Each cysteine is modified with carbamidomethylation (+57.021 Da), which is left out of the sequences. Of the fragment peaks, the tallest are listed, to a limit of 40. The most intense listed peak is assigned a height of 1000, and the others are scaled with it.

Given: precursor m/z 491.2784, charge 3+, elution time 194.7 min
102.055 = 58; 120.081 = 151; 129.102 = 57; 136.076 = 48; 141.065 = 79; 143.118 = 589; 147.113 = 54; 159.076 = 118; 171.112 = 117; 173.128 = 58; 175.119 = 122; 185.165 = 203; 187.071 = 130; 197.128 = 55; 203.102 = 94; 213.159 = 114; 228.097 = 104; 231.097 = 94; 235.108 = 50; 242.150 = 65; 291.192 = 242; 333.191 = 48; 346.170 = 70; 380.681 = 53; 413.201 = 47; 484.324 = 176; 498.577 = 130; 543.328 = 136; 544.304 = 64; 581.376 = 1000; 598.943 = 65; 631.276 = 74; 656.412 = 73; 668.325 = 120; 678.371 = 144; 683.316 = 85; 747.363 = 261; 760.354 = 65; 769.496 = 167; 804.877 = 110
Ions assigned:
175.12 y1 +R
484.32 y4 +PLV
581.38 y5 +P
291.19 y5 2+
231.10 b2 +TE
413.20 b4-H2O
760.35 b7-H2O
203.10 a2
102.06 imm E
Sequences that fit:
* TESILM[Oxidation]SLPPLVR, 0.90
Molecular formula: C65H114N16O20S; Monoisotopic mass: 1470.8116 Da; Precursor mass error: +1.2 ppm; Explained intensity: 35%; Bond coverage: 4 of 12; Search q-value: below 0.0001; Measured neutral mass: 1470.813 Da

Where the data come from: Recorded for this sample: organism: Synechococcus; treatment: cyanophage infection. Peptides were produced with trypsin as the protease. The measurements used Q Exactive as the mass spectrometer and HCD for fragmentation.